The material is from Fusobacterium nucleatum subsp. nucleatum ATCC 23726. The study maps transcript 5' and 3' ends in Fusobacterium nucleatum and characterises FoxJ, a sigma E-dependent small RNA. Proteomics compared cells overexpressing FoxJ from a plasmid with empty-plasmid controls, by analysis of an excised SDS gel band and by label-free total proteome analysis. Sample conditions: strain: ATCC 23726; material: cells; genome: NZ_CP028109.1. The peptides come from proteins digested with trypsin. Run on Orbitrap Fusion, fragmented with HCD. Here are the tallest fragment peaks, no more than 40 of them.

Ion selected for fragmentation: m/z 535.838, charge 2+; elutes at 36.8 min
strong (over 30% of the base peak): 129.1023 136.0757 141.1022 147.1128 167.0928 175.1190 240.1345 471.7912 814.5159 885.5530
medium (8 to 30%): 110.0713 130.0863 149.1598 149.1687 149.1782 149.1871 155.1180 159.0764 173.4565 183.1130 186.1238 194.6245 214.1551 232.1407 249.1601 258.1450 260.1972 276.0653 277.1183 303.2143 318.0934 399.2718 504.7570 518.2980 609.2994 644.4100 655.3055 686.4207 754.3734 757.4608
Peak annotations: 129.1023 (y1-H2O), 130.0863 (y1-NH3), 147.1128 (y1), 240.1345 (b2-NH3), 303.2143 (y2), 644.4100 (y5), 814.5159 (y7), 885.5530 (y8)
ID: K(cam)AGILLDRK (confidence 50%); alternatively (cam)-KAGILLDRK (confidence 40%)
Positional isomers that this scan does not fully resolve.
Protein match: Large ribosomal subunit protein bL20 (rplT, Q8RGH2) | Species: Fusobacterium nucleatum